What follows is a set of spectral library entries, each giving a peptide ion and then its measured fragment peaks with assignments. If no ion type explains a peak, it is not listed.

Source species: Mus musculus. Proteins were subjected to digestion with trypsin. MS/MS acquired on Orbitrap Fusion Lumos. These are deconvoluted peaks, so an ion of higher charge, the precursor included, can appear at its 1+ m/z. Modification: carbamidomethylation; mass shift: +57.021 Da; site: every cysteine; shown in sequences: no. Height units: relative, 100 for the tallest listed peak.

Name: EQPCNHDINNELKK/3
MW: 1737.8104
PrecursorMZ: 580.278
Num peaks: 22
147.113 8 y(1)
240.098 25 b(2)-H2O
241.082 10 b(2)-NH3
275.208 12 y(2)
372.136 5 internal PCN
388.294 6 y(3)
555.801 4 y(9)++
612.824 3 y(10)++
624.220 14 internal PCNHD
631.380 5 y(5)
728.386 4 y(6)-NH3
732.361 5 y(12)-H2O++
737.306 5 internal PCNHDI
745.421 9 y(6)
858.506 9 y(7)
973.529 7 y(8)
1110.586 6 y(9)
1224.639 7 y(10)
1367.633 7 y(11)-NH3
1384.663 16 y(11)
1464.697 22 y(12)-NH3
1481.721 100 y(12)
Confidence in the match: confident

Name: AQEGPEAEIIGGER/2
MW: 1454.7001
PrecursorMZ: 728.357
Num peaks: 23
155.082 4 internal GP
175.119 10 y(1)
183.076 21 b(2)-NH3
200.103 37 b(2)
227.103 7 internal PE
266.112 5 internal EGP-H2O
284.125 6 internal EGP
298.141 5 internal PEA
312.121 7 b(3)-NH3
329.146 9 b(3)
361.183 4 y(3)
418.206 27 y(4)
466.192 5 b(5)-NH3
531.290 17 y(5)
535.780 8 y(10)++
644.374 23 y(6)
683.838 5 y(13)-H2O++
773.416 31 y(7)
844.448 45 y(8)
1070.549 66 y(10)
1127.569 100 y(11)
1238.596 22 y(12)-H2O
1256.610 81 y(12)
Confidence in the match: confident